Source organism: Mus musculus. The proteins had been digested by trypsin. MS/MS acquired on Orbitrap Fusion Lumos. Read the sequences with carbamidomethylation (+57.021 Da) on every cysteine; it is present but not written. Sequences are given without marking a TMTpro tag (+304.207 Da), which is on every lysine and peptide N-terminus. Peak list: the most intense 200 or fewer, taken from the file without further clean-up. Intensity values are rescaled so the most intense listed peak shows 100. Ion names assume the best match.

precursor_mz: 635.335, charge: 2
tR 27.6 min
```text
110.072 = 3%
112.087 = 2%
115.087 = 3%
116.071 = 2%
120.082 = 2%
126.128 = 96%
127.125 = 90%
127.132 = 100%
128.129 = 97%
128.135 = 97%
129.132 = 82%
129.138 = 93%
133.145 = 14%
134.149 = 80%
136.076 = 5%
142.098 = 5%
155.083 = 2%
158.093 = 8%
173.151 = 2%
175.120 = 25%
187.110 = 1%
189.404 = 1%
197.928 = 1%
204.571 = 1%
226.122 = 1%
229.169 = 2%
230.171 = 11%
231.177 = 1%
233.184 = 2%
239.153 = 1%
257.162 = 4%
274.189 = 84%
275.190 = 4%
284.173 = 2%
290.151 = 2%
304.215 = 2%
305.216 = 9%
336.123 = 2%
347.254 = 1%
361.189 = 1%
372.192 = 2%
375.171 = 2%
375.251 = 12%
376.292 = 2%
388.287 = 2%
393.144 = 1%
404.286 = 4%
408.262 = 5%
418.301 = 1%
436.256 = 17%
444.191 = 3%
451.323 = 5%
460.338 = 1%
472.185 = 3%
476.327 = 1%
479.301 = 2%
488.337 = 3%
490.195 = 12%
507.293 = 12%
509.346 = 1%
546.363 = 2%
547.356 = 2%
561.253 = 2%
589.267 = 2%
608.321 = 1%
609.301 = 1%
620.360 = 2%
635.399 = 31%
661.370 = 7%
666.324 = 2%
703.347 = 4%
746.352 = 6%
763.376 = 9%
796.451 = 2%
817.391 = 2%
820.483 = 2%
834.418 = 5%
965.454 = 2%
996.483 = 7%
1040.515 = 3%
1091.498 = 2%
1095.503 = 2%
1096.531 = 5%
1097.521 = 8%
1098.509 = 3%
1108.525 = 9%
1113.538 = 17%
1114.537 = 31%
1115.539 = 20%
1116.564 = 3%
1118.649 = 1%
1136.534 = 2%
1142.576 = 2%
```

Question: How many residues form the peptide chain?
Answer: A total of 9 residues.

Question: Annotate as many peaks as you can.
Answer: y1 +R 175.120; y2 +V 274.189; y5 +YGD 609.301; y6 +G 666.324; y7 +P 763.376; y8 +A 834.418; b1 +M 436.256; b2 +A 507.293; b4 +PG 661.370; b7 +YGD 996.483; y1-17 158.093; y2-17 257.162; y3-17 372.192; y7-17 746.352; y8-17 817.391; a1 408.262; a2 479.301; internal PG 155.083; internal APG 226.122; internal YGD 336.123; internal PGYG 375.171; internal GYGD 393.144; internal PGYGD 490.195; internal PGYGDV 589.267; imm(R-17) 112.087; imm(Y) 136.076; intact tag 305.216; reporter 126.128; reporter 127.125; reporter 127.132; reporter 128.129; reporter 128.135; reporter 129.132; reporter 129.138; reporter 133.145; reporter 134.149; y2 isotope 275.190

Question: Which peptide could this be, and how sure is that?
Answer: MAPGYGDVR (prob. 99%)

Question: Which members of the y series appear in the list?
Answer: y1, y2, y5, y6, y7 and y8.

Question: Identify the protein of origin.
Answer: Trafficking protein particle complex subunit 13 (Trappc13, Q3TIR1), residues 299 to 307.